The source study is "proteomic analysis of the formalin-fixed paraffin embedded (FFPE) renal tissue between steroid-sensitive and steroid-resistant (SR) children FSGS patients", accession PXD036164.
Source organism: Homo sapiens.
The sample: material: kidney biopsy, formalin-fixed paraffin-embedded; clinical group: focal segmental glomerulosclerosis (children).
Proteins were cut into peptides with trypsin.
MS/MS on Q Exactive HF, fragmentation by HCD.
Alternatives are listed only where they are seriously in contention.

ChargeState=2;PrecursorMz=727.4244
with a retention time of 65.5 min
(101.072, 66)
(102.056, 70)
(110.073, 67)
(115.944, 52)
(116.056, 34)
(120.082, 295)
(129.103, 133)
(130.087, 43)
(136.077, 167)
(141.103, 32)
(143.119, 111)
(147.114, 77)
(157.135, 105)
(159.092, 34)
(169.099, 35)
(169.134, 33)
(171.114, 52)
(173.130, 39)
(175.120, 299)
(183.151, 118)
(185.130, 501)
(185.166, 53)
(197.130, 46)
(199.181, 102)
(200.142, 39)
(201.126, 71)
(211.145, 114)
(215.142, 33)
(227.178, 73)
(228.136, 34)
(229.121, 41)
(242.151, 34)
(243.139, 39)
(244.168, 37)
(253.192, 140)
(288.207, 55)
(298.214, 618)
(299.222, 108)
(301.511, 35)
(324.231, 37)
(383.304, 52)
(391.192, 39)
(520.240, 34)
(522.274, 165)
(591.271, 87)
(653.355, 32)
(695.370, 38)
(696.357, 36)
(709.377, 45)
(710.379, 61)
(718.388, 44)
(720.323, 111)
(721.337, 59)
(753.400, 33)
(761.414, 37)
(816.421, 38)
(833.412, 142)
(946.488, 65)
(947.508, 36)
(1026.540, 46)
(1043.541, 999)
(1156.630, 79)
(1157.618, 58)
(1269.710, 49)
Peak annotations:
175.120 y1
391.192 y3
520.240 y4
591.271 y5
720.323 y6
833.412 y7
946.488 y8
1043.541 y9
522.274 y9²⁺
1156.630 y10
1269.710 y11
185.130 b2
298.214 b3
157.135 a2
183.151 int. LP-CO
199.181 int. LL-CO
211.145 int. LP
227.178 int. LL
324.231 int. LLP
653.355 int. PLLQ[Deamidated]AE
102.056 E immonium
Likeliest peptide: IALLPLLQ[Deamidated]AETDR (99%)
PTMs: deamidation on Q8
Precursor mass error: +10.6 ppm
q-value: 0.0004
Taxon: Homo sapiens
Neutral mass: 1452.834 Da
Stretches of unproven order: I1-A2, T11-D12